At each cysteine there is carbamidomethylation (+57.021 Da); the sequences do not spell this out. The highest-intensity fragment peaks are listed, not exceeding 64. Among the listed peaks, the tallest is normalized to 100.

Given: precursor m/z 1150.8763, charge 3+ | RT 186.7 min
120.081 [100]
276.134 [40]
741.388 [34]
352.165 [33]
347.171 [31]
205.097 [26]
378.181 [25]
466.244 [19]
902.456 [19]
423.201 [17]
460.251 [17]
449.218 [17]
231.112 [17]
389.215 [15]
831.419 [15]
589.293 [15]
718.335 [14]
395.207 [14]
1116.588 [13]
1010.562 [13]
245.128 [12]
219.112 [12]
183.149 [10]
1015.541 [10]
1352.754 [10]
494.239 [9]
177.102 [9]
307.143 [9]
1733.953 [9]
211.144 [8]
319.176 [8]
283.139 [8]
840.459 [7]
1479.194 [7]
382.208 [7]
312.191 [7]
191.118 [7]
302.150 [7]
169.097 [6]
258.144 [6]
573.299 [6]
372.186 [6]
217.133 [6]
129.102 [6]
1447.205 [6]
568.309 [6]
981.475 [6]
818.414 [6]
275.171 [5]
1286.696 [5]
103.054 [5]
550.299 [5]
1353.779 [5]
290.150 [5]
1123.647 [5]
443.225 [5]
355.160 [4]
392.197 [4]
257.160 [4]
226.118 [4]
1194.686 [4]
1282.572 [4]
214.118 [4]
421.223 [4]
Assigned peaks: 120.081 [F immonium], 129.102 [y1-H2O], 169.097 [internal AP], 177.102 [a2], 183.149 [internal PL-CO], 191.118 [internal FA-CO], 205.097 [b2], 211.144 [internal PL], 219.112 [internal FA], 226.118 [internal PQ], 257.160 [y2-H2O], 258.144 [y2-NH3], 275.171 [y2], 276.134 [internal GFA], 283.139 [internal GPQ], 290.150 [internal FAA], 312.191 [internal PLT], 347.171 [internal GFAA], 352.165 [b3], 372.186 [y3-NH3], 389.215 [y3], 395.207 [a4], 423.201 [b4], 443.225 [y4-NH3], 460.251 [y4], 466.244 [a5], 494.239 [b5], 589.293 [y5], 718.335 [y6], 831.419 [y7], 902.456 [y8], 1015.541 [y9], 1116.588 [y10], 1286.696 [y12], 1447.205 [y27-CH4SO²⁺], 1479.194 [y27²⁺]
Best match: FGFAAPLTGPQSHYGEDM[Oxidation]QNGLTLALEEANQK (probable)
PTMs: oxidation on M18
Chemical formula: C151H228N40O51S
Calculated mass: 3449.6198 Da
Error: -3.7 ppm
Backbone bonds with an ion: 14 of 31
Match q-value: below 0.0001
From protein: Receptor family ligand-binding protein (L490_1822, A0ABR4RCL6)
Location: 62-93

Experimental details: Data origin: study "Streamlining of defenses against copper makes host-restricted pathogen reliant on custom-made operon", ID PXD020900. This one is from Bordetella bronchiseptica. Sample details: material: cells; medium: Stainer-Scholte medium. Protease used: trypsin. The mass spectrometer was Q Exactive.